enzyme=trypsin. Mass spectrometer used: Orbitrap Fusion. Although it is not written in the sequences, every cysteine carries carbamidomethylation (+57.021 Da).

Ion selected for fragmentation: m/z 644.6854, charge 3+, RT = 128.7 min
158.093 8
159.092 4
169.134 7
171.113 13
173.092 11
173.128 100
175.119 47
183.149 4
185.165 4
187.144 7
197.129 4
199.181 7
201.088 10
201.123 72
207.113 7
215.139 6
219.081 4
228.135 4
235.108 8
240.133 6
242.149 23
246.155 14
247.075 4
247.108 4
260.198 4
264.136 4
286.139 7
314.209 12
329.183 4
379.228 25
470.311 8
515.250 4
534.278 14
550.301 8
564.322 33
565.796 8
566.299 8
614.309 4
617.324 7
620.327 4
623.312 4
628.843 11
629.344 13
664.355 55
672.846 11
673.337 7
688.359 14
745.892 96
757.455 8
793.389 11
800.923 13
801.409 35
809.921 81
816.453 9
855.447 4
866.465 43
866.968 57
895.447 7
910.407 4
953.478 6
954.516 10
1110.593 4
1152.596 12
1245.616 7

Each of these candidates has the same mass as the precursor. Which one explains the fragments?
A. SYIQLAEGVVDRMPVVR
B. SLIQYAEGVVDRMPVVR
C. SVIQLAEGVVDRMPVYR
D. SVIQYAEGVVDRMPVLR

The answer is SLIQYAEGVVDRMPVVR, option B. Matched fragment ions of the b and y series: 7 for A, 12 for B, 1 for C and 1 for D.

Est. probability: 99%
Peak identities: 173.128: a2, 745.892: y13^2, 809.921: y14^2, 201.123: b2, 866.968: y15^2 isotope, 664.355: y12^2, 175.119: y1, 866.465: y15^2, 801.409: y14-NH3^2, 564.322: y10^2, 379.228: y6^2, 242.149: internal-IQ, 800.923: y14-H2O^2, 629.344: y11^2 isotope, 314.209: b3, 628.843: y11^2, 173.092: internal-AE-CO, 201.088: internal-AE, 954.516: y8-NH3, 470.311: y4, 158.093: y1-NH3, 757.455: y6, 235.108: internal-YA, 207.113: internal-YA-CO, 286.139: internal-EGV, 169.134: internal-PV-CO, 197.129: internal-PV, 620.327: y11-NH3^2, 855.447: y7-NH3